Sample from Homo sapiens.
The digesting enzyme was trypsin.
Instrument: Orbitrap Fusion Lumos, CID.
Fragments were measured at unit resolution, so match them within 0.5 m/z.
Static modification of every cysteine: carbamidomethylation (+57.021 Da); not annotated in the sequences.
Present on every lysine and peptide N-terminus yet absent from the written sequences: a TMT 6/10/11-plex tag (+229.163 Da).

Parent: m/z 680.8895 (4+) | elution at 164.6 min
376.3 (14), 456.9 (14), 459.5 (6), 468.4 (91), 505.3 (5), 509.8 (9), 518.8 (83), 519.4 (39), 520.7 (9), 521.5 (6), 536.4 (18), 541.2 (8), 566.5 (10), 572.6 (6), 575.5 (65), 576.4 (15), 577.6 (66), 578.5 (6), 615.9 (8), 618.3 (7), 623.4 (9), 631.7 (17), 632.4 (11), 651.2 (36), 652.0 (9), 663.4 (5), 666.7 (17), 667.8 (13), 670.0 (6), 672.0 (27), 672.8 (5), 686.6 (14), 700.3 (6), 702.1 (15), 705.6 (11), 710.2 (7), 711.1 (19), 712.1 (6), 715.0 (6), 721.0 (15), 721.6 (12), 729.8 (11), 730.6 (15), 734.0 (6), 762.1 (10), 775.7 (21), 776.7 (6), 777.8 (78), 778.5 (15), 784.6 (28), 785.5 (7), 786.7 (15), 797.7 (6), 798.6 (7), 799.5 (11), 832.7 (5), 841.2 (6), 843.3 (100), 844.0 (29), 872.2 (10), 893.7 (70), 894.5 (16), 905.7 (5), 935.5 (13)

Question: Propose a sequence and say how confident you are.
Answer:
* IQASGILQLFASLLTPQSSCK	99%

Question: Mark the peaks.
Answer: 376.3 is y1, 536.4 is y2, 623.4 is y3, 935.5 is y6, 468.4 is y6^2, 518.8 is y7^2, 575.5 is y8^2, 711.1 is y11^2, 784.6 is y12^2, 841.2 is y13^2, 799.5 is b6, 577.6 is b9^2, 651.2 is b10^2, 786.7 is b13^2, 843.3 is b14^2, 893.7 is b15^2, 777.8 is b13-H2O^2

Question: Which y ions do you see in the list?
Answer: y1, y2, y3, y6, y7, y8, y11, y12 and y13.